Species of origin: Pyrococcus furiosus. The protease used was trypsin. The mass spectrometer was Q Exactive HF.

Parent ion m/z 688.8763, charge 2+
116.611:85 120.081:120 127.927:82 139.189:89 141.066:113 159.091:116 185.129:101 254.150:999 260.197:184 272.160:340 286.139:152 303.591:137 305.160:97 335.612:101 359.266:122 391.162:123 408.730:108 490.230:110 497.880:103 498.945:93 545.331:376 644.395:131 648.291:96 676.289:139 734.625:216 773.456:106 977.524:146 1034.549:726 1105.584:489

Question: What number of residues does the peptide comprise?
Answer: Length: 14 residues.

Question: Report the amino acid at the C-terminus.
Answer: K (lysine).

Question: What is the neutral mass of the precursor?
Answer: 1375.738 Da; that is (m/z − 1.00728) times 2.

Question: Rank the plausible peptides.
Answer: GTIAGGFEVGEVIK [99%]

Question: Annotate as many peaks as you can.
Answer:
m/z 254.150: b3-H2O
m/z 1034.549: y10
m/z 1105.584: y11
m/z 545.331: y5
m/z 272.160: b3
m/z 260.197: y2
m/z 286.139: EVG internal
m/z 977.524: y9
m/z 644.395: y6
m/z 391.162: GGFE internal
m/z 359.266: y3
m/z 120.081: F immonium
m/z 141.066: b2-H2O
m/z 185.129: IA internal

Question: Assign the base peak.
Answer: The ion observed at m/z 254.150 is b3-H2O. It represents the first 3 residues (GTI), charge 1+ after loss of water.

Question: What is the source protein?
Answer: ASCH domain-containing protein (PF1155, Q8U1Q0), residues 67 to 80.